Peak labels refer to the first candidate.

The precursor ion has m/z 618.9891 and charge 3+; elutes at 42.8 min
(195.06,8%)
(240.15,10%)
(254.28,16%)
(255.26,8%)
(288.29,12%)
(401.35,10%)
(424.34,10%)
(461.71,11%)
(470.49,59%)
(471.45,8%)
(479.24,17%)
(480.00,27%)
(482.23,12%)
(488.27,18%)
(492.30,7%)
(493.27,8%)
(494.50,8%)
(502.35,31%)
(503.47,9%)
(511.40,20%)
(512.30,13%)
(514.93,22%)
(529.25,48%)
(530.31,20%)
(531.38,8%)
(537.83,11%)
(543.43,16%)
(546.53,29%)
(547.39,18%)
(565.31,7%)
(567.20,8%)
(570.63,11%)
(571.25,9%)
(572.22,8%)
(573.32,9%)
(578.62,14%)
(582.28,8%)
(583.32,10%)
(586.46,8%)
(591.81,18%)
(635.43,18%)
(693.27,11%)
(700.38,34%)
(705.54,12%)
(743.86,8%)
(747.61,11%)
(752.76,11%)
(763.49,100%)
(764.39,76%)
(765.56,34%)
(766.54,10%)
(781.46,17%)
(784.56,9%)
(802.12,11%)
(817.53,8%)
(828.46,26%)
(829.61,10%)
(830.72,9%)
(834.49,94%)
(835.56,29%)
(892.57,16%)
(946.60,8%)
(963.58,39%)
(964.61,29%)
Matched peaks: 288.29 [y2 +LR], 401.35 [y3 +I], 529.25 [y4 +Q], 763.49 [y6 +YA], 834.49 [y7 +A], 963.58 [y8 +E], 482.23 [y8++], 546.53 [y9++ +K], 254.28 [b2 +RP], 488.27 [b4 +SM(+15.99)], 635.43 [b5 +F], 892.57 [b7 +EK], 784.56 [b13++], 817.53 [y7-NH3], 502.35 [b8-H2O++], 511.40 [b8++ or y4-H2O], 530.31 [y4 isotope], 835.56 [y7 isotope], 964.61 [y8 isotope]
Potential peptides:
1) RPSM(+15.99)FEKEAYAQILR - near certain
Monoisotopic mass: 1853.9458 Da
Matched intensity: 45%
Order not shown by the fragments: R1-P2, S3-M4, Y10-A11, L14-R15

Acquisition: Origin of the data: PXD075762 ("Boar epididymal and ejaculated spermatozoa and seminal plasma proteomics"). Source organism: Sus scrofa domesticus. Recorded for this sample: strain: Pietrain; material: epididymal spermatozoa; health: mature fertile; fraction: gel band 15; extract: SDS extraction, SDS-PAGE in-gel tryptic digest. Digested with trypsin. Data were collected with CID fragmentation on LTQ Orbitrap Velos. Low-resolution MS/MS; allow 0.5 m/z on fragment masses.